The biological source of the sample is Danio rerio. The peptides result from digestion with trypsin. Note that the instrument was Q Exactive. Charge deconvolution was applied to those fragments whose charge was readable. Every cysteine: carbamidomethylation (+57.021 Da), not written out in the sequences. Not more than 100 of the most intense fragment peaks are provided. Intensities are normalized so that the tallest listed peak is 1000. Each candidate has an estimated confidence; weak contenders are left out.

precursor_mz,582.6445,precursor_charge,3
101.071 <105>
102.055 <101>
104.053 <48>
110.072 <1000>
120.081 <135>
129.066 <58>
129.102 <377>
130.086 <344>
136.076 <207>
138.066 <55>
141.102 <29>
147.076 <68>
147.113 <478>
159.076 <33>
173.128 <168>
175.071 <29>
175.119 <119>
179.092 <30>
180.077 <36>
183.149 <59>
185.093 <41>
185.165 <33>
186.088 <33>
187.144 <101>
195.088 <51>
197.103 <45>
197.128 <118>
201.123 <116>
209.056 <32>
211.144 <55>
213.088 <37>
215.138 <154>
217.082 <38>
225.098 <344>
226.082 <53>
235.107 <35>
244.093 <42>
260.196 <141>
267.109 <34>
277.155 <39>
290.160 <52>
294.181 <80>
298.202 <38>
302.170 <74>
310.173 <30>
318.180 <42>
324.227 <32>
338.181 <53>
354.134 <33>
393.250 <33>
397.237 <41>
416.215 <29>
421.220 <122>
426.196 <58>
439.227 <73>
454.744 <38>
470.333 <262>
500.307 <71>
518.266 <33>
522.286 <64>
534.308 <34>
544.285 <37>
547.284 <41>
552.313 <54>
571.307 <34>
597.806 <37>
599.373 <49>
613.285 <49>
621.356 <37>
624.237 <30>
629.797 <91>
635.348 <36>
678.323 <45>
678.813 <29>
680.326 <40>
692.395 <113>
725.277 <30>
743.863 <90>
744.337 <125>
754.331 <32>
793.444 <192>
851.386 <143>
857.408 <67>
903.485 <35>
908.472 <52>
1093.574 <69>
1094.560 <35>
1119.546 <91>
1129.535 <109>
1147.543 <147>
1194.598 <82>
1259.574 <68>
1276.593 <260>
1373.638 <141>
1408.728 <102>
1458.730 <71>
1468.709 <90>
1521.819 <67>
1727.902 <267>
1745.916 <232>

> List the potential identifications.
HSITLTGQDGHEPLLK
Estimated probability: 99%
Close rivals: none

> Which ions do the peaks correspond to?
imm(H) = 110.07; y1 = 147.11; y1-H2O = 129.10; y1-NH3 = 130.09; b2 = 225.10; y4 = 470.33; b12 = 1276.59; precursor = 1745.92; y7 = 793.44; int. SI-CO = 173.13; int. IT = 215.14; b11 = 1147.54; y2 = 260.20; b13 = 1373.64; b4-H2O = 421.22; int. IT-H2O = 197.13; int. SI = 201.12; b11-H2O = 1129.54; imm(Q) = 101.07; y13 = 1408.73; y3²⁺ = 187.14; imm(E) = 102.06; a11 = 1119.55; b12-H2O²⁺ = 629.80; b14-H2O = 1468.71; b14²⁺ = 743.86; y11 = 1194.60; int. SIT = 302.17; b4 = 439.23; y10 = 1093.57; b12-NH3 = 1259.57; y14 = 1521.82; int. PL-CO = 183.15; int. PL = 211.14; b5 = 552.31; b3 = 338.18; y8 = 908.47; int. GH = 195.09; y5 = 599.37; a2 = 197.10; b13-H2O²⁺ = 678.32; b6-H2O²⁺ = 318.18; int. QD = 244.09; y7²⁺ = 397.24; y10²⁺ = 547.28; y8²⁺ = 454.74; y11²⁺ = 597.81; b6-H2O = 635.35; int. HE = 267.11; b5-H2O = 534.31; int. TG = 159.08; int. GQ = 186.09; int. PLL = 324.23; b13-NH3²⁺ = 678.81

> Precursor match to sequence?
We calculate m/z 582.6442, so the error is +0.5 ppm.

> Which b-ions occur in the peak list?
b2, b3, b4, b5, b11, b12, b13 and b14.